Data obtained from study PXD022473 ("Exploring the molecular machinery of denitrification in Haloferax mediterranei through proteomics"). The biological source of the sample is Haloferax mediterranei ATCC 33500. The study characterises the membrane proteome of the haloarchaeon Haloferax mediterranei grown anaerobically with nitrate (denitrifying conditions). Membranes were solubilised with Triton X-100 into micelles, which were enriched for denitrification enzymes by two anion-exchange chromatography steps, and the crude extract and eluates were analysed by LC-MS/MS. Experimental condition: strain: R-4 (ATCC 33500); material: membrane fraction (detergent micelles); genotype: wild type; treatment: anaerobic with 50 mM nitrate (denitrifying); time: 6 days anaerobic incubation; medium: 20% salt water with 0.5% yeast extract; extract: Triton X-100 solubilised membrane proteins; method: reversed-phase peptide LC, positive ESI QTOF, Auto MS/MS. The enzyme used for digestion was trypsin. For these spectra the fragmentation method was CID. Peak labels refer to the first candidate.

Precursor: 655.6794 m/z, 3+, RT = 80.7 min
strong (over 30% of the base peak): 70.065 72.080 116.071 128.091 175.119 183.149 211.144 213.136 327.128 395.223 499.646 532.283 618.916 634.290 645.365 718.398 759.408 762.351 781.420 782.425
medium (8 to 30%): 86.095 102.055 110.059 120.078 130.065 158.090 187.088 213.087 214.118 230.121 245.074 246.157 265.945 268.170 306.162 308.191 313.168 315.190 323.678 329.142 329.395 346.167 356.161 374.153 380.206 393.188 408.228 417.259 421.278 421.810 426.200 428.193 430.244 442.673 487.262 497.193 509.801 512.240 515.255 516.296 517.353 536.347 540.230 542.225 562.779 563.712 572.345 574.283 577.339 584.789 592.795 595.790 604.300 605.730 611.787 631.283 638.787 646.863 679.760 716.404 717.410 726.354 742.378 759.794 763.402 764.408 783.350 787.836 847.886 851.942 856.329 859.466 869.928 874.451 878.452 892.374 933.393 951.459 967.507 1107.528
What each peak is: 175.119 y1+ +R; 246.157 y2+ +A; 417.259 y3+ +K[+43.0058]; 532.283 y4+ +D; 645.365 y5+ +L; 759.408 y6+ +N; 380.206 y6++; 592.795 y10++; 211.144 b2+ +LP; 308.191 b3+ +P; 421.278 b4+ +I; 781.420 b7+ +SSW; 1107.528 b10+ +PDN; 158.090 y1-NH3+; 515.255 y4-NH3+; 742.378 y6-NH3+; 577.339 b6-H2O+; 763.402 b7-H2O+; 851.942 b15-NH3++; 183.149 a2+; 327.128 internal-PDN; 329.142 internal-DNV; 70.065 imm(P); 72.080 imm(V); 86.095 imm(L/I); 782.425 b7+ isotope
Call: LPPISSWPDNVNLDK[+43.0058]AR (prob. 90%)
Modifications: carbamylation on K15; Molecular formula: C87H137N25O27; Precursor mass error: +2.4 ppm; Matched intensity: 40%; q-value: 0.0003; Protein: Catalase-peroxidase (perA, I3R5Q4); Measured neutral mass: 1964.016 Da; Residues the ladder does not order: L1-P2, S5-W7, P8-N10